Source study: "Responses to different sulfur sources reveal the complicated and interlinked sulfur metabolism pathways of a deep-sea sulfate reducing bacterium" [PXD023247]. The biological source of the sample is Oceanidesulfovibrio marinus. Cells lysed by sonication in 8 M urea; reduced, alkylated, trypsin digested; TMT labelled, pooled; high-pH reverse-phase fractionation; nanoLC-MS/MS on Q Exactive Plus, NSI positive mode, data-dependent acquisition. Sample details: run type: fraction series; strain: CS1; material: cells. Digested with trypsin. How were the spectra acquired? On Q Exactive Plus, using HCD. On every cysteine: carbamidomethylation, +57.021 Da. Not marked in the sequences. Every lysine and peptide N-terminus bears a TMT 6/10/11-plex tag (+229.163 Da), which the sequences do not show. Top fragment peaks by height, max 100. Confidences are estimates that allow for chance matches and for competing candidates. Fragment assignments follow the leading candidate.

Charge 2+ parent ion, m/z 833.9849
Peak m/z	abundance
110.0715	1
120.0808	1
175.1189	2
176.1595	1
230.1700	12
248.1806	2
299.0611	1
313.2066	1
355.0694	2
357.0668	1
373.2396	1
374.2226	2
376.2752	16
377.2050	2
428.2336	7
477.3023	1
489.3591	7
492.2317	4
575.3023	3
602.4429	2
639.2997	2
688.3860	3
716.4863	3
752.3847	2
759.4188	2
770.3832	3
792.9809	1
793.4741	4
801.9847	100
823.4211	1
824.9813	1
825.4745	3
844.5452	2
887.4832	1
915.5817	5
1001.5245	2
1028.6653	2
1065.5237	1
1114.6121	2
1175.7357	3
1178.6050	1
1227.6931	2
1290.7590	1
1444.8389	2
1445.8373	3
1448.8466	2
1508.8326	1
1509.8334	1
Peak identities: [(120.0808, "imm(F)"), (230.1700, "intact tag"), (376.2752, "y(1)"), (377.2050, "b(1)"), (428.2336, "b(2)-CH4SO"), (489.3591, "y(2)"), (492.2317, "b(2)"), (575.3023, "b(3)-CH4SO"), (602.4429, "y(3)"), (639.2997, "b(3)"), (688.3860, "b(4)-CH4SO"), (716.4863, "y(4)"), (752.3847, "b(4)"), (759.4188, "b(5)-CH4SO"), (801.9847, "prec-CH4SO++"), (823.4211, "b(5)"), (824.9813, "prec-H2O++"), (825.4745, "prec-NH3++"), (844.5452, "y(5)"), (887.4832, "b(6)-CH4SO"), (915.5817, "y(6)"), (1001.5245, "b(7)-CH4SO"), (1028.6653, "y(7)"), (1065.5237, "b(7)"), (1114.6121, "b(8)-CH4SO"), (1175.7357, "y(8)"), (1178.6050, "b(8)"), (1227.6931, "b(9)-CH4SO"), (1290.7590, "y(9)")]
Matches:
* M[+15.9949]DFIAQNIIK	0.99
Modified residues: oxidation on M1; Chemical formula: C70[13C]8H129N15[15N]2O20S; Precursor mass error: +1.4 ppm; Bonds covered: 9 of 9; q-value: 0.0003; Order not shown by the fragments: none